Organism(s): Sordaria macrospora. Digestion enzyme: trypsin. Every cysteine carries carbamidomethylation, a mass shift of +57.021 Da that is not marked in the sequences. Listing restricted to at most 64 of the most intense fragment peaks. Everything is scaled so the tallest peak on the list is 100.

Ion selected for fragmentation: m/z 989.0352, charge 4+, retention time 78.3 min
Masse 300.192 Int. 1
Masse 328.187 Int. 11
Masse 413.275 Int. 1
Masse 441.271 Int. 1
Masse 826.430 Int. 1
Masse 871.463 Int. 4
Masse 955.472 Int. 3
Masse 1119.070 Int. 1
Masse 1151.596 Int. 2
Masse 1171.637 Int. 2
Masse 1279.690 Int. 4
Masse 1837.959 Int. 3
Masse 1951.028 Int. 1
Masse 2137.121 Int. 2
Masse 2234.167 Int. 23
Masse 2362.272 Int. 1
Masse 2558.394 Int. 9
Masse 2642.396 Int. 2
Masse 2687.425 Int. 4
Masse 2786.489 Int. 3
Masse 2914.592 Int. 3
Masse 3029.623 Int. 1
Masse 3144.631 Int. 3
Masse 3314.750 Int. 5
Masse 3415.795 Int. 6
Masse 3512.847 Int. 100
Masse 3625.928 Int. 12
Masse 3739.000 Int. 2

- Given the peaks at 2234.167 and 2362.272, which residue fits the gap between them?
  The separation is 128.105, consistent with lysine (K) at residue mass 128.095.

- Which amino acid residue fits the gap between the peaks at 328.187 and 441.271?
  gap=113.084; residue=leucine or isoleucine (L/I); residue mass=113.084

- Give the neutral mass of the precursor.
  3952.112 Da, found by subtracting 1.00728 from the m/z and multiplying the difference by 4.

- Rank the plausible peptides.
  VDILPTGLDDKVEPVKPWLPRPPNEYIPEAQASLR
Confidence: 99%

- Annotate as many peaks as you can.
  {"y(8)": 871.463, "y(16)": 1837.959, "y(17)": 1951.028, "y(18)": 2137.121, "y(19)": 2234.167, "y(20)": 2362.272, "y(22)": 2558.394, "y(22)²⁺": 1279.690, "y(23)": 2687.425, "y(24)": 2786.489, "y(25)": 2914.592, "y(26)": 3029.623, "y(27)": 3144.631, "y(29)": 3314.750, "y(30)": 3415.795, "y(31)": 3512.847, "y(32)": 3625.928, "y(33)": 3739.000, "b(3)": 328.187, "b(4)": 441.271, "a(3)": 300.192, "a(4)": 413.275}

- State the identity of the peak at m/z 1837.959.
  The identity of the m/z 1837.959 peak is y(16): the last 16 residues (PRPPNEYIPEAQASLR), charge 1+.

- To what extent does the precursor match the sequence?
  Since the calculated m/z is 989.0347, the error works out to +0.5 ppm.

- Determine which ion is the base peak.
  mz=3512.847; ion=y(31); description=the last 31 residues (PTGLDDKVEPVKPWLPRPPNEYIPEAQASLR), charge 1+